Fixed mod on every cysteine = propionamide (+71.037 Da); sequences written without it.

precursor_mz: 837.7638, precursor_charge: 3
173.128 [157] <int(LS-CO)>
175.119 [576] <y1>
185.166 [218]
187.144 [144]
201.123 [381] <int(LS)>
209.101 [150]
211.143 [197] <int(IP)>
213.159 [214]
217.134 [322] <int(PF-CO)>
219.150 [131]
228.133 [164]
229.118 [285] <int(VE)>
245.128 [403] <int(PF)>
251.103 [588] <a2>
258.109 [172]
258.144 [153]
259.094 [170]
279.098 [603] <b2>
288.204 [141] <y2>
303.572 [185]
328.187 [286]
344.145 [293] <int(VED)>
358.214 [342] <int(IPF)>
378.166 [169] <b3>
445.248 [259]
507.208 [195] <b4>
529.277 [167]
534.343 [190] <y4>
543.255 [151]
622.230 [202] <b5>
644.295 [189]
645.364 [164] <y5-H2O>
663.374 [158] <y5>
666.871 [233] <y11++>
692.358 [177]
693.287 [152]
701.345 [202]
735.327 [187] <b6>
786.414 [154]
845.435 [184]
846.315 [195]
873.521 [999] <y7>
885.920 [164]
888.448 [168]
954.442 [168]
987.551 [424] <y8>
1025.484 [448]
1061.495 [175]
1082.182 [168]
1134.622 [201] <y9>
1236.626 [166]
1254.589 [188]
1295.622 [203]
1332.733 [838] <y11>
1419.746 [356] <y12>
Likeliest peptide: N(+0.98)YVEDIPFLSPTFNPLEVFIR (0.95)
Modified residues: deamidation on N1
Molecular formula: C120H175N25O34
Monoisotopic mass: 2510.2733 Da
Intensity explained: 60%
Protein match: Lysophosphatidic acid phosphatase type 6 (ACP6, A6H757)
Residues: 143-163
Order taken from the database: N1-Y2, P7-L9, P11-T12, P15-L16, V18-F19

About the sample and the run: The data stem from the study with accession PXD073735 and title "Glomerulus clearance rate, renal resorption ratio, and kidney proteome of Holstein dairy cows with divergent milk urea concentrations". The sample material stems from Bos taurus. The sample: strain: German Holstein; material: kidney cortex and medulla; medium: total mixed ration, 15% crude protein. Peptides were produced with trypsin as the protease. For these measurements the instrument was Q Exactive HF.